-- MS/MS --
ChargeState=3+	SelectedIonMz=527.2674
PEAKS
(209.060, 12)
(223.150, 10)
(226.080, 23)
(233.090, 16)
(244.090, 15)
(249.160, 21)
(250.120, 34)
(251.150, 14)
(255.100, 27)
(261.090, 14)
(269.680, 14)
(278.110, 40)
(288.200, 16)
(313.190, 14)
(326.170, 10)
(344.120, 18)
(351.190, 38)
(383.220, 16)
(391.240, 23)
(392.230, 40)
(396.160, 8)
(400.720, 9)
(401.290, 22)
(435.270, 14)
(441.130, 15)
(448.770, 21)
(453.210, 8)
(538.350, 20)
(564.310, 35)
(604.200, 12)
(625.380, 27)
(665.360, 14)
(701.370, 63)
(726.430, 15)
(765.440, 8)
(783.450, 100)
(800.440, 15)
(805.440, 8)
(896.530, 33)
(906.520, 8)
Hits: {"ENYNYLGTSHLLR": "firm"}
Calculated mass: 1578.7791 Da
Protein's organism: Rattus norvegicus
Precursor neutral mass: 1578.780 Da
Peptide ends: one end was not made by the enzyme
Interpreted peaks:
- 226.08: b2-18
- 244.09: b2
- 251.15: HL internal
- 269.68: y4(2+)
- 288.20: y2
- 313.19: y5(2+)
- 383.22: y7-18(2+)
- 392.23: y7(2+)
- 401.29: y3
- 448.77: y8(2+)
- 538.35: y4
- 625.38: y5
- 726.43: y6
- 765.44: y7-18
- 783.45: y7
- 896.53: y8

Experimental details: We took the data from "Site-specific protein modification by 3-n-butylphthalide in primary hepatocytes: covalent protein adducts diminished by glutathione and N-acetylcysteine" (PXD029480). The sample is from Rattus norvegicus. The protease here was trypsin. Acquisition instrument: Q Exactive HF-X.